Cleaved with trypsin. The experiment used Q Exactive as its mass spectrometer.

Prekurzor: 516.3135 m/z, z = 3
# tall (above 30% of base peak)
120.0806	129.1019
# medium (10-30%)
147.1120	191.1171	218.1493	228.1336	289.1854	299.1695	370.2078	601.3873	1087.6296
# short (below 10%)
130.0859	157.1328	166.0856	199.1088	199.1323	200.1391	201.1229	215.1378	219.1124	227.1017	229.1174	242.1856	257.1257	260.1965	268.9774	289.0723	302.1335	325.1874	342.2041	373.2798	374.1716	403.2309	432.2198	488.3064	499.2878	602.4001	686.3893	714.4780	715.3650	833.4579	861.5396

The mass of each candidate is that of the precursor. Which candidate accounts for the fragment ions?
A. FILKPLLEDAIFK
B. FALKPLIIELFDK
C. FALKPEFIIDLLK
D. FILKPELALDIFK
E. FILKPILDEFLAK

Pick C, FALKPEFIIDLLK. b and y ions matched: 1 for A, 3 for B, 11 for C, 1 for D and 2 for E.

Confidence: firm
Fragment assignments: immonium F (120.0806); y1-H2O (129.1019); y1-NH3 (130.0859); y1 (147.1120); a2 (191.1171); internal PE-CO (199.1088); internal ID-CO (201.1229); b2 (219.1124); internal PE (227.1017); internal ID (229.1174); y2-H2O (242.1856); y2 (260.1965); internal IID (342.2041); y3 (373.2798); internal PEF (374.1716); y4 (488.3064); y5 (601.3873); b6 (686.3893); y6 (714.4780); internal PEFIID (715.3650); b7 (833.4579); y7 (861.5396); y9 (1087.6296)